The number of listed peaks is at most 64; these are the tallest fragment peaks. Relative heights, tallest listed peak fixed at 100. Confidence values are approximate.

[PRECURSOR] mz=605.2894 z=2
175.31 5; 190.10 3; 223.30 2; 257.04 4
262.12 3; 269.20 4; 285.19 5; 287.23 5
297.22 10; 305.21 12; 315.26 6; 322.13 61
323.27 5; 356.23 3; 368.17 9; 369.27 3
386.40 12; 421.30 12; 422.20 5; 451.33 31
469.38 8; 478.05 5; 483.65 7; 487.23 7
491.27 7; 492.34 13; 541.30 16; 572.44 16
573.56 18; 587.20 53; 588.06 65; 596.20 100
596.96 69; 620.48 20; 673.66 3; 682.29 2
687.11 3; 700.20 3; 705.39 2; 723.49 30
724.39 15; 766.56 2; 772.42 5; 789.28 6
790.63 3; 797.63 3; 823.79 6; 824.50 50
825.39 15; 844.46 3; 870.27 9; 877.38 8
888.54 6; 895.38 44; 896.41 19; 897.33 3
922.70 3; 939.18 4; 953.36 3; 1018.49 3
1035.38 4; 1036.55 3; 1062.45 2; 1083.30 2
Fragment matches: 175.31 [y1], 322.13 [y2], 421.30 [y3], 492.34 [y4], 620.48 [y5], 723.49 [y6], 824.50 [y7], 895.38 [y8], 541.30 [y10++], 315.26 [b4], 386.40 [b5], 487.23 [b6], 888.54 [b10], 305.21 [y2-NH3], 705.39 [y6-H2O], 877.38 [y8-H2O], 297.22 [b4-H2O], 368.17 [b5-H2O], 469.38 [b6-H2O], 572.44 [b7-H2O], 772.42 [b9-NH3], 1018.49 [b11-NH3], 287.23 [a4], 596.20 [precursor-H2O++], 422.20 [y3 M+1], 724.39 [y6 M+1], 825.39 [y7 M+1], 896.41 [y8 M+1]
Hits:
#1 AGSVATCQAVM(ox)R (confident)
Modifications: oxidation on M11
Monoisotopic mass: 1208.5642 Da
Mass error: +0.1 ppm
Intensity explained: 59%
Protein match: Pre-mRNA-processing factor 6 (PRPF6, O94906)
Position in protein: 516-527
Protein's organism: Homo sapiens

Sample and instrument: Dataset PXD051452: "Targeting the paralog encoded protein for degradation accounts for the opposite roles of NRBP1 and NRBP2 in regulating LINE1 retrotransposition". Sample species: Homo sapiens. The sample: strain: MCF-7; material: cells; extract: immunoprecipitate, in-gel trypsin digest. Proteolysis: trypsin. Fragments were measured at unit resolution, so match them within 0.5 m/z.